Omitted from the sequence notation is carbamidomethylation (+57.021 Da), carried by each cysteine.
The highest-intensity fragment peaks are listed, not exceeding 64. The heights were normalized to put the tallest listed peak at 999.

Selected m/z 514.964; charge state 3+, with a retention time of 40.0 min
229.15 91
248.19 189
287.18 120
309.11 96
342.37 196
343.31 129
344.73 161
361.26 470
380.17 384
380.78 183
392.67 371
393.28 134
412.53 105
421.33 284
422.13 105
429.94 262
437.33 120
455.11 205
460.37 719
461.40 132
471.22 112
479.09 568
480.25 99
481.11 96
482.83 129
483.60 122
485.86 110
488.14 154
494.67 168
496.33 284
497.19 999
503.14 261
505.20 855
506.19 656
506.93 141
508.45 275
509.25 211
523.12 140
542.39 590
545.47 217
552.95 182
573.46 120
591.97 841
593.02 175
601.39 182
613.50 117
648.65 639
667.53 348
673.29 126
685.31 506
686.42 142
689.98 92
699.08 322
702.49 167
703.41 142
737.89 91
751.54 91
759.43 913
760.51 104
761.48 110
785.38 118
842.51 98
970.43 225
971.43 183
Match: NNLITEVGELVLTK
How sure: almost certain, 99%
Formula: C68H119N17O23
Calculated monoisotopic mass: 1541.8665 Da
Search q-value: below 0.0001
Measured neutral mass: 1541.870 Da
Identified fragments: y7 759.43, b11(2+) 591.97, y4 460.37, b12(2+) 648.65, b10(2+) 542.39, b6 685.31, y3 361.26, y7(2+) 380.17, b7(2+) 392.67, b13(2+) 699.08, y8(2+) 429.94, b9 970.43, y2 248.19, y11(2+) 601.39, y6 702.49, b6 13C 686.42, y4 13C 461.40, y5(2+) 287.18, y5 573.46, y7 13C 760.51, b13-18(2+) 689.98, b2 229.15

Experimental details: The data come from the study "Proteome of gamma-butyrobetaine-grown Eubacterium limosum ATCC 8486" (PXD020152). The sample was taken from Eubacterium limosum. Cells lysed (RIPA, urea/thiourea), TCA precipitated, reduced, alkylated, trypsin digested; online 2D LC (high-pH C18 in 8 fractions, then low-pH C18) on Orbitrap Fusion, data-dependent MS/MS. The sample: strain: ATCC 8486; genome: CP019962.1; material: cells; treatment: gamma-butyrobetaine as growth substrate; dose: 50 mM; medium: defined anaerobic low salt medium. Cleavage enzyme: trypsin. The peptides were measured on Orbitrap Fusion. Fragments were measured at unit resolution, so match them within 0.5 m/z.